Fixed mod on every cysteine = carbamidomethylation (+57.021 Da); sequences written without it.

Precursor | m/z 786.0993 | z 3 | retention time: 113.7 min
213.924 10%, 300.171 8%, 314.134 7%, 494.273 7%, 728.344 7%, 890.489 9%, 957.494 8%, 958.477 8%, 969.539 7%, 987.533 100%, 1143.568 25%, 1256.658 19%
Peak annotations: y8+ at 890.489, y9+ at 987.533, y9++ at 494.273, b9+ at 957.494, b10+ at 1143.568, b11+ at 1256.658, y9-H2O+ at 969.539, int(LW) at 300.171, int(PSE) at 314.134
First choice: ISEGQSNKLWIIPSELTEALK (confidence 90%)
Formula: C106H174N26O34; Matched intensity: 88%

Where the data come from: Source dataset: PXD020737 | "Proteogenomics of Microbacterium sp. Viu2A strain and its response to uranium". Sample from Microbacterium sp. Digestion protease: trypsin. The peptides were measured on Q Exactive HF.